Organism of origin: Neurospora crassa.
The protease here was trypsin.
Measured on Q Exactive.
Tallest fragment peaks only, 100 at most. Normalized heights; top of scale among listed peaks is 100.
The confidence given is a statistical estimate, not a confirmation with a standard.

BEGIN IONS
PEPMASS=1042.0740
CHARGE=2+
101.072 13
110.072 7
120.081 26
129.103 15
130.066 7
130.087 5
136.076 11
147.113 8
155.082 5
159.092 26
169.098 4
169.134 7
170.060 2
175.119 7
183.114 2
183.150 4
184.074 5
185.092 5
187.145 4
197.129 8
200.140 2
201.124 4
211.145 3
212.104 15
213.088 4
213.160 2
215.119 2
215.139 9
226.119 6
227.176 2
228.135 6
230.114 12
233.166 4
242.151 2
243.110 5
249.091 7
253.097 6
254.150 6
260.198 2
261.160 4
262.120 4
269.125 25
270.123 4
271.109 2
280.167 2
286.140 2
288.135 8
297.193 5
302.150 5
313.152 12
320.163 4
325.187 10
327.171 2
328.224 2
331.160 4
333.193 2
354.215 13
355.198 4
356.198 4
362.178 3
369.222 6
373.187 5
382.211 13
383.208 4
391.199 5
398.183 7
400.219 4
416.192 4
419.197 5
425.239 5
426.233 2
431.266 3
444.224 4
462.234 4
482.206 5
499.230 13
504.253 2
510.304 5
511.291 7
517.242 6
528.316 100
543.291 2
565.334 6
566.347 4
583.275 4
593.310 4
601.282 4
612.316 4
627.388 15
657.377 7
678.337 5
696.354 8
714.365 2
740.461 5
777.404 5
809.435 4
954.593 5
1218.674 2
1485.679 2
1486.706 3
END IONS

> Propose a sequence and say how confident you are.
WTQTIGDVDITILVPGNLK
Assignment confidence: very high

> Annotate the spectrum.
101.072 [Q immonium], 129.103 [y1-H2O], 130.087 [y1-NH3], 147.113 [y1], 159.092 [W immonium], 254.150 [internal VPG], 260.198 [y2], 269.125 [internal PGN], 270.123 [b2-H2O], 286.140 [internal IGD], 288.135 [b2], 313.152 [internal TQT-H2O], 328.224 [internal ITI], 331.160 [internal TQT], 382.211 [internal PGNL], 398.183 [b3-H2O], 400.219 [internal QTIG], 416.192 [b3], 431.266 [y4], 499.230 [b4-H2O], 511.291 [y5-NH3], 517.242 [b4], 528.316 [y5], 612.316 [b5-H2O], 627.388 [y6], 740.461 [y7], 954.593 [y9]

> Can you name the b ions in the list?
b2, b3 and b4.

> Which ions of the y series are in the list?
y1, y2, y4, y5, y6, y7 and y9.

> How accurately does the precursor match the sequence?
The calculated m/z comes out at 1042.0753, for an error of -1.3 ppm.

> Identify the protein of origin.
Nuclear movement protein nudC (NCU02588, V5IQG2), residues 32 to 50.